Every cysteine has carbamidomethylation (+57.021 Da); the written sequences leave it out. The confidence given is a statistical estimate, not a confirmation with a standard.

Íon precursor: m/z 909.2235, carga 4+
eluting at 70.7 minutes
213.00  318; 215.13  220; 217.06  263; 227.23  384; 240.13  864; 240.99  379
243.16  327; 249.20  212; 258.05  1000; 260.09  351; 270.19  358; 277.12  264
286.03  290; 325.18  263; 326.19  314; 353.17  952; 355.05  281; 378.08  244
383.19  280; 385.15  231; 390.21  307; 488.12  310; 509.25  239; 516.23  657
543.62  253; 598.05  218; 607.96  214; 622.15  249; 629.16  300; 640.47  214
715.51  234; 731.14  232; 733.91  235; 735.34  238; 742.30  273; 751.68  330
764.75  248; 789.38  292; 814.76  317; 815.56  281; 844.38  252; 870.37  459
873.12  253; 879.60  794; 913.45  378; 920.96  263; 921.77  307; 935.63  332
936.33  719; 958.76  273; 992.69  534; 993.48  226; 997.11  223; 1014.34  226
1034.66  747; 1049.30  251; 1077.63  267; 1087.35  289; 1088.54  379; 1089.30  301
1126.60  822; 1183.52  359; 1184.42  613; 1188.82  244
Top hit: EQLYLLLHEEPDGLLLETYYDLEEAREVLK - 0.99
Chemical formula: C166H257N37O54 | Taxon: Bacillus subtilis | Observed mass: 3632.865 Da | Stretches of unproven order: E1-Q2, Y4-E10, P11-D12, E17-E23, A25-R26, E27-V28, L29-K30
Annotation: b2 at 258.05, y2 at 260.09, y4 at 488.12, b5-H2O at 629.16, y6 at 715.51, b6-H2O at 742.30, y20^3+ at 789.38, y7 at 844.38, y14^2+ at 879.60, y15^2+ at 936.33, y16^2+ at 992.69, y17^2+ at 1049.30, y18^2+ at 1077.63, y27^3+ at 1088.54, y20^2+ at 1183.52

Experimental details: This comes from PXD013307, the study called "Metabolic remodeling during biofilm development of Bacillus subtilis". This one is from Bacillus subtilis subsp. subtilis NCIB 3610 = ATCC 6051 = DSM 10. Sample conditions: strain: NCIB 3610; material: pellicle biofilm cells; time: 28 h. The digesting enzyme was trypsin. Dissociation method: HCD. Fragment m/z values are accurate only to about 0.5.